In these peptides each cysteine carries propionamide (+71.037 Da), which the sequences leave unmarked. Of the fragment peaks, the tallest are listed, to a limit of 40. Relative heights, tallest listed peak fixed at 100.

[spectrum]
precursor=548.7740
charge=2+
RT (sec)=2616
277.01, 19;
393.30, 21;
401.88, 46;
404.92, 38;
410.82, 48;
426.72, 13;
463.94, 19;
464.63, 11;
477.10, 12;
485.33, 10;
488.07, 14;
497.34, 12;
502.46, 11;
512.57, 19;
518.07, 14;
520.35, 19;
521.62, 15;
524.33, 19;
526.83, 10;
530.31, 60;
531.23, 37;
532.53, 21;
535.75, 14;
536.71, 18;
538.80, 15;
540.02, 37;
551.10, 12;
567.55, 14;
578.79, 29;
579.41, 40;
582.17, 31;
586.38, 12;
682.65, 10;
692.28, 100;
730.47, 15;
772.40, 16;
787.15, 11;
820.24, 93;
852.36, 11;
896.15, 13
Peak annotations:
692.28  y6
820.24  y7
410.82  y7 2+
579.41  y5
404.92  b3
540.02  precursor-H2O 2+
393.30  y3
463.94  y4
277.01  b2
518.07  b4
Suggested sequence: LYQLDAAM[+15.9949]R 0.99
Modified residues: oxidation on M8
Molecular formula: C47H77N13O15S
Theoretical neutral mass: 1095.5383 Da
Error: -4.4 ppm
Protein: Zinc resistance-associated protein (Defa_17690, A0ABQ0E9H5)
Protein's organism: Desulfovibrio falkowii
Order not shown by the fragments: L1-Y2, A7-R9

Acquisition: The biological material was derived from Desulfovibrio falkowii. The sample: strain: G11 (DSM 7057); material: cells; medium: heterotrophic (acetate/H2/CO2/sulphate); time: late exponential phase. Protein cleavage by trypsin. Spectra were recorded on LTQ Orbitrap using CID fragmentation. The fragment scans are low resolution (about ±0.5 m/z).